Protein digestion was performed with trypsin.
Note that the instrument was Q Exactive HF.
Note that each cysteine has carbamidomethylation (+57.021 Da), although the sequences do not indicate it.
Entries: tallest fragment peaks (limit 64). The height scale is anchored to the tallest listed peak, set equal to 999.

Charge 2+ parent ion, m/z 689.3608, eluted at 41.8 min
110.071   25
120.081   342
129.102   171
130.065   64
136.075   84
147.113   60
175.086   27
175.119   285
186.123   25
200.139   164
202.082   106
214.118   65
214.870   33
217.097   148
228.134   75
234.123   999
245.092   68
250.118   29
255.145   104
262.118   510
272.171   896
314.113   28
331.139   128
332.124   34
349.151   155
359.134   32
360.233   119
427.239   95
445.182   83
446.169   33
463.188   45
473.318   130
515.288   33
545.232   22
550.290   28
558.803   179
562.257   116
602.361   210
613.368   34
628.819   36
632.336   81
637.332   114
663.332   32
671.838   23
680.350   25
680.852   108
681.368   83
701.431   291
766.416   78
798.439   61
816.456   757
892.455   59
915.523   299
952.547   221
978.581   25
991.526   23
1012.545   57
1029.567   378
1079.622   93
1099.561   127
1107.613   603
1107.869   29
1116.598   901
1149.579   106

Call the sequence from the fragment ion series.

The 2+ precursor at m/z 689.3608 corresponds to a neutral mass of 1376.707 Da.

y series (read from the C-terminus; start 19.018, water plus a proton):
y1 175.119: +156.101 = R
y3 360.233: +185.114 = a mass that would fit G + K
y4 473.318: +113.085 = L/I
y5 602.361: +129.043 = E
y6 701.431: +99.070 = V
y7 816.456: +115.025 = D
y8 915.523: +99.067 = V
y9 1029.567: +114.044 = N
y10 1116.598: +87.031 = S
Final y -> MH+: 261.12 = a mass that would fit F + N

Series: b; read from: N-terminus; start: a proton (1.007):
b2 262.118: +261.111 = a mass that would fit F + N
b3 349.151: +87.033 = S
b4 463.188: +114.037 = N
b5 562.257: +99.069 = V

What the steps support is <gap 261.111>SNVDVEL<gap 185.114>R; they leave the rest open. Mass does not tell L from I, so L stands for either.

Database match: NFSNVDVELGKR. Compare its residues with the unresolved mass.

Gap 261.111 -> NF (261.111)
Gap 185.114 -> GK (185.116)
The peptide's calculated mass is 1376.705 Da.

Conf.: firm
Peak assignments:
a2: 234.123
y10: 1116.598
y7: 816.456
b2: 262.118
y9: 1029.567
Imm-F: 120.081
y8: 915.523
y6: 701.431
y1: 175.119
y5: 602.361
y10^2: 558.803
b3: 349.151
y4: 473.318
b3-H2O: 331.139
y10-NH3: 1099.561
y3: 360.233
b5: 562.257
internal-SN: 202.082
b4-H2O: 445.182
y11^2: 632.336
b2-NH3: 245.092
y7-H2O: 798.439
y9-NH3: 1012.545
b4: 463.188
b3-NH3: 332.124
b4-NH3: 446.169
y9^2: 515.288
y10-NH3^2: 550.290
internal-GK: 186.123
prec-H2O^2: 680.350
b5-NH3: 545.232
Another precursor seems to contribute: VNGRPLELVEPR (2+), giving b2 214.118, y2 272.171, b4 427.239, y5 613.368, b7 766.416, y8 952.547, b10 1107.613